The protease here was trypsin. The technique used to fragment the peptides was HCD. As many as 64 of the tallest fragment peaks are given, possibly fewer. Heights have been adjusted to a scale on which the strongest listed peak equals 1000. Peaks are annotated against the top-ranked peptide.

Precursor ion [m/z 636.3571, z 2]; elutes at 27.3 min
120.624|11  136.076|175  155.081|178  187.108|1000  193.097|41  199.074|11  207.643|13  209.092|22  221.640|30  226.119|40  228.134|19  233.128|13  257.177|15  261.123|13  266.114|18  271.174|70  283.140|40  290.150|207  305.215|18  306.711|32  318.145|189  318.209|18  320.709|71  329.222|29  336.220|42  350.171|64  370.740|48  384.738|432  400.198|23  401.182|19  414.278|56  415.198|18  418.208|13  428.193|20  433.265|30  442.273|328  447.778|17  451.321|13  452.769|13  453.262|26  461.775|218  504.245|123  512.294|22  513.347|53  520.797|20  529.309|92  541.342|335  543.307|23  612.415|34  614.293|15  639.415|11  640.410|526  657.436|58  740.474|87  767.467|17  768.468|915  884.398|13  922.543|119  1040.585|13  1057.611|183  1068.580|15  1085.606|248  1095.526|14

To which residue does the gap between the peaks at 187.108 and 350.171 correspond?
The observed gap, 163.063, agrees with the residue mass of tyrosine (Y), 163.063.

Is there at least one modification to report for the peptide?
Reportable modification: yes; a TMTpro tag on the N-terminus.

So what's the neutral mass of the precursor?
1270.700 Da = 2 × (m/z − 1.00728).

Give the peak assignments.
187.108 → y(2) +PA
350.171 → y(3) +Y
504.245 → y(5) +PG
442.273 → b(1) +(tmtpro)-H
541.342 → b(2) +V
640.410 → b(3) +V
768.468 → b(4) +Q
384.738 → b(4)++
433.265 → b(5)++ +P
922.543 → b(6) +G
461.775 → b(6)++
1085.606 → b(7) +Y
543.307 → b(7)++
452.769 → b(6)-H2O++
453.262 → b(6)-NH3++
1068.580 → b(7)-NH3
414.278 → a(1)
513.347 → a(2)
612.415 → a(3)
740.474 → a(4)
1057.611 → a(7)
155.081 → int. PG
226.119 → int. QP
228.134 → int. VQ
233.128 → int. YP-CO
261.123 → int. YP
283.140 → int. QPG
318.145 → int. PGY
415.198 → int. PGYP
136.076 → imm(Y)
305.215 → tag ion

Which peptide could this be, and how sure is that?
* (tmtpro)-HVVQPGYPA (prob. 0.99)

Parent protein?
Dephospho-CoA kinase domain-containing protein (Dcakd, Q8BHC4), residues 37 to 45.